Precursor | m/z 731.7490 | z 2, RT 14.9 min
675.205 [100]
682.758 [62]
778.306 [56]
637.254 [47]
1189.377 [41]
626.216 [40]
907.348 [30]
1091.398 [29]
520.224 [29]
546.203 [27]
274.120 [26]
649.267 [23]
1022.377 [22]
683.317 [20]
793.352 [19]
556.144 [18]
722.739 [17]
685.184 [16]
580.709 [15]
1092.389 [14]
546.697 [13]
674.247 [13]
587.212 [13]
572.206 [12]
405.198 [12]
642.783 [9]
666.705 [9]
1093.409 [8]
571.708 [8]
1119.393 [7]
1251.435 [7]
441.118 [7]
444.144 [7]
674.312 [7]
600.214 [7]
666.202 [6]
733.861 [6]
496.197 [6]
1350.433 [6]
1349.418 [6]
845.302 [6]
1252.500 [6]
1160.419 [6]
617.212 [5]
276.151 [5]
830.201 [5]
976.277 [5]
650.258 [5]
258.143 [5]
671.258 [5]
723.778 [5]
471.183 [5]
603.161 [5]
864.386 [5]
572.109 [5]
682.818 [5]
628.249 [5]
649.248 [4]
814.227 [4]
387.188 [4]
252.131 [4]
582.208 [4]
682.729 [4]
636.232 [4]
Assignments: 258.143: y_2-H2O; 274.120: b_2; 276.151: y_2; 387.188: y_3-H2O; 405.198: y_3; 441.118: b_3; 520.224: y_4; 546.203: y_9-H3PO4++; 556.144: b_4; 587.212: b_5-H3PO4; 626.216: y_10-H3PO4++; 649.267: y_5; 666.202: y_10-H2O++; 666.705: y_10-NH3++; 675.205: y_10++; 682.758: precursor-H3PO4++; 685.184: b_5; 722.739: precursor-H2O++; 778.306: y_6; 814.227: b_6; 845.302: b_7-H3PO4; 907.348: y_7; 1022.377: y_8; 1091.398: y_9-H3PO4; 1189.377: y_9; 1251.435: y_10-H3PO4; 1349.418: y_10
Best match: IC(+57.02)S(+79.97)DEEEDEEK
Match probability: 99%
PTMs: carbamidomethylation on C2 and phosphorylation on S3; Chemical formula: C53H84N13O31PS; Precursor mass error: -1.4 ppm; Bonds covered: 9 of 10; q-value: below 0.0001; Source protein: Ubinuclein-1 (UBN1, Q9NPG3); Residues: 491-501; Neutral mass: 1461.483 Da

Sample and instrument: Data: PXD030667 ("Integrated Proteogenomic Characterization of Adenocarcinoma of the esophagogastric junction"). The sample was prepared from Homo sapiens. Digested with trypsin. The data come from autoflex.